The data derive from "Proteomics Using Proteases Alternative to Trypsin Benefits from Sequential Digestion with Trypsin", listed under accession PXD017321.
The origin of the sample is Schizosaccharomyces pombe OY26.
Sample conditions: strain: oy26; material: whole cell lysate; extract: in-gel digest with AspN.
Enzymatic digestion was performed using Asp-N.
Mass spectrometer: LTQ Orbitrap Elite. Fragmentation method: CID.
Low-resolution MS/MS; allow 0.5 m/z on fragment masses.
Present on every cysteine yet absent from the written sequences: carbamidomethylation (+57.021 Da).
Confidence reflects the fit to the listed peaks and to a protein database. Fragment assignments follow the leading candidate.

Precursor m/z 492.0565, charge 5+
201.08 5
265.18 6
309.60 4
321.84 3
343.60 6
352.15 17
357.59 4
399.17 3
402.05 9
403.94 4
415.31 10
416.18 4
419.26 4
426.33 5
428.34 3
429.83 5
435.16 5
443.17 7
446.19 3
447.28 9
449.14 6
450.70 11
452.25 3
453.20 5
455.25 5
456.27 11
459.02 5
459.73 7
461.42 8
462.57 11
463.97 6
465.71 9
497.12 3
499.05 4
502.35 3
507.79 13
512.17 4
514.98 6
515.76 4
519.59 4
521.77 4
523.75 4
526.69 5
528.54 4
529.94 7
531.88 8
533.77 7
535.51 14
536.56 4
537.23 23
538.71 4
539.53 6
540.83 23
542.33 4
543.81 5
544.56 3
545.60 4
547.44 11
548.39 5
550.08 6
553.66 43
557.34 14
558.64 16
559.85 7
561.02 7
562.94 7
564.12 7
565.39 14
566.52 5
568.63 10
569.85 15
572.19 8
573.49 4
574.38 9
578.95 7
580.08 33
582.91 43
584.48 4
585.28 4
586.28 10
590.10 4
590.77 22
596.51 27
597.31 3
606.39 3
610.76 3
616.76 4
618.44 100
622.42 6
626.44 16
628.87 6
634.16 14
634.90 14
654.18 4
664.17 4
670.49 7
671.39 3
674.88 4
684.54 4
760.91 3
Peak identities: 586.28 is y4; 507.79 is y12+++; 553.66 is y13+++ +H; 596.51 is y14+++ +E; 634.16 is y15+++ +I; 557.34 is b5; 540.83 is b14+++
Match: DARTIIEHARVQTQNHRFTY - 99%
Modifications: none; Elemental formula: C106H166N36O32; Theoretical neutral mass: 2455.2469 Da; Error: -0.3 ppm; Matched intensity: 16%; Cleavages seen: 6 of 19; Protein match: Probable proteasome subunit alpha type-5 (pup2, Q9UT97); Order taken from the database: D1-I5, A9-Q14, N15-H16, R17-Y20